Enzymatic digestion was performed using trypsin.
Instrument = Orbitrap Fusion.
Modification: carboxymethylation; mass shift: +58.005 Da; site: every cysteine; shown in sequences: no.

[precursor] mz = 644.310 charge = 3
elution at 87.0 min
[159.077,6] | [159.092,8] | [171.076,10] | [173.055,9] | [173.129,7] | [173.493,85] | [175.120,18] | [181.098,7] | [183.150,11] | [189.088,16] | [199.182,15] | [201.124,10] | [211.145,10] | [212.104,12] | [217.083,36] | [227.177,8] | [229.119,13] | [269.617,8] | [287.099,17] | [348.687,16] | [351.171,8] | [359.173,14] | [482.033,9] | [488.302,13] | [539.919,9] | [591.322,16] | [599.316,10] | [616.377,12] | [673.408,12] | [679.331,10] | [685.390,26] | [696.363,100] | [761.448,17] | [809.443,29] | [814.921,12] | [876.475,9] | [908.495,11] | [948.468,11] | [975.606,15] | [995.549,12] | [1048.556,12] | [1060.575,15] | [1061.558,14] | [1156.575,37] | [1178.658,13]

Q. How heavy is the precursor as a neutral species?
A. Result 1929.908 Da; calc: (m/z − 1.00728) × 3.

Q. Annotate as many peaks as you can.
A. 175.120 y1 +R | 599.316 y4 +THW | 696.363 y5 +P | 348.687 y5 2+ | 809.443 y6 +L | 908.495 y7 +V | 995.549 y8 +S | 1156.575 y9 +C | 217.083 b2 +TD | 679.331 y5-NH3 | 189.088 a2 | 359.173 internal PNF | 159.092 imm W

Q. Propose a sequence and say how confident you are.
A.
#1 TDSPNFLCSVLPTHWR 99%

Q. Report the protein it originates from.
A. Runt-related transcription factor 1 (Runx1, Q03347), residues 65 to 80.